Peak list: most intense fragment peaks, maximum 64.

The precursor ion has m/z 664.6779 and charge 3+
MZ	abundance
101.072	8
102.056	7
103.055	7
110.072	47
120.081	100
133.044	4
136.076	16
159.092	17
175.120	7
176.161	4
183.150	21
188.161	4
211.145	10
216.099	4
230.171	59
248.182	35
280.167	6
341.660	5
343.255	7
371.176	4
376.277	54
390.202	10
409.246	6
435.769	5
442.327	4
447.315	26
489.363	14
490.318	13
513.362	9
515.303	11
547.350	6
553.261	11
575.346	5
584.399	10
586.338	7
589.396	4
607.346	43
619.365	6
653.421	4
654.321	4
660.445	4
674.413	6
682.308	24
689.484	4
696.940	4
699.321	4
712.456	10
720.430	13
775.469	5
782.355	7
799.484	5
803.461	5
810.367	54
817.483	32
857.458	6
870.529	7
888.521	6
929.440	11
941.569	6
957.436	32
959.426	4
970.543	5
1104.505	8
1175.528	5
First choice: (+229.16)-C(+57.02)YEQFFAPLC(+57.02)AK(+229.16)
Confidence: 0.99
Calculated mass: 1991.0051 Da
Mass error: +3.4 ppm
Explained intensity: 63%
Bonds covered: 11 of 11
From protein: LIM domain-binding protein 3 (LDB3, O75112)
Protein positions: 601-612
Organism: Homo sapiens
Order not shown by the fragments: none
Identified fragments:
120.081 → immonium F
230.171 → cleaved tag
376.277 → y1
810.367 → b4
607.346 → y3
957.436 → b5
817.483 → y5
447.315 → y2
682.308 → b3
183.150 → PL-CO internal
136.076 → immonium Y
720.430 → y4
929.440 → a5
553.261 → b2
211.145 → PL internal
390.202 → b1
1104.505 → b6
101.072 → immonium Q
102.056 → immonium E
888.521 → y6
409.246 → y5++
133.044 → immonium C(cam)
371.176 → PLC(+57.02) internal

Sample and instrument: The sample analysed here came from Homo sapiens. Sample conditions: run type: fraction series; material: synovial tissue; mixed groups: rheumatoid arthritis pools and osteoarthritis pools; extract: high pH reversed-phase peptide fraction. The proteins were cleaved with trypsin. For these measurements the instrument was Q Exactive and fragmentation was done by HCD.